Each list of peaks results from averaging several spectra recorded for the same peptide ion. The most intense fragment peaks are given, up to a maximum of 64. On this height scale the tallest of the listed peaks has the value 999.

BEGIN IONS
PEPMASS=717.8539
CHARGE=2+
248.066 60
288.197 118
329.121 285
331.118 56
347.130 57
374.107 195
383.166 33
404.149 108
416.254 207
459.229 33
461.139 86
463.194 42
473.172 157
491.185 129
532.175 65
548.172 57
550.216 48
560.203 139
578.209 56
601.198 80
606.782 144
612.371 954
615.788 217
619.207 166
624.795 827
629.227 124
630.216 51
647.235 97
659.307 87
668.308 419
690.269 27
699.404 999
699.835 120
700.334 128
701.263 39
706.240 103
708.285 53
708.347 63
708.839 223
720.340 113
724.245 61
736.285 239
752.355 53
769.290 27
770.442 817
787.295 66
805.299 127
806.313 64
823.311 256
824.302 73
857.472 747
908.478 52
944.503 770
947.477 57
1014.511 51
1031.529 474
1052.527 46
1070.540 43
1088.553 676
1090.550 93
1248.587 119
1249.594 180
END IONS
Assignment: VSC[Carbamidomethyl]GSSSASPVQLR - confident
Bond coverage: 11 of 13 | Order not fixed by the main ion series: P10-V11, L13-R14
Fragment annotation: y6 699.404; y5 612.371; y12++ 624.795; y7 770.442; y9 944.503; y8 857.472; y11 1088.553; y10 1031.529; y13++ 668.308; b3-H2O 329.121; b9 823.311; b8 736.285; p-H2O++ 708.839; y12-H2O++ 615.788; y3 416.254; y12 13C 1249.594; b5-H2O 473.172; b6-H2O 560.203; b5 491.185; b9-H2O 805.299; y12 1248.587; y2 288.197; b4 404.149; b7-H2O 647.235; y13-H2O++ 659.307; b9 13C 824.302; b9-H2O 13C 806.313; int(SC[Carbamidomethyl]) 248.066; b3 347.130; b6 578.209; a8 708.285; y10-NH3 1014.511; a6 550.216; y11-H2O 1070.540; a5 463.194

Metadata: The biological source of the sample is Zea mays. Ions fragmented via CID.